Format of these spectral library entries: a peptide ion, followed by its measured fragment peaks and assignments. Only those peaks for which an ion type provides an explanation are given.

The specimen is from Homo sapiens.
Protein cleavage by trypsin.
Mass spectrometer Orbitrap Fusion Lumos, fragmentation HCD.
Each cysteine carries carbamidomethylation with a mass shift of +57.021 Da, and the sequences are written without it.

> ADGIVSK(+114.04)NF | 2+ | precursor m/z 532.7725
244.09 999 b3; 329.18 785 a4; 609.30 577 y4; 187.07 535 b2; 708.37 530 y5;
120.08 447 immonium F; 357.18 443 b4; 429.25 396 internal-VSK(+114.04); 444.22 337 internal-SK(+114.04)N; 159.08 311 a2;
166.09 308 y1; 522.27 300 y3; 411.23 270 y6++; 505.24 249 y3-NH3; 543.29 233 internal-VSK(+114.04)N;
592.28 213 y4-NH3; 691.35 200 y5-NH3; 286.14 180 internal-DGI; 339.17 161 b4-H2O; 263.10 122 y2-NH3;
280.13 116 y2; 878.47 92 y7; 690.36 85 y5-H2O; 270.18 76 internal-GIV; 216.10 57 a3
ID confidence: 0.99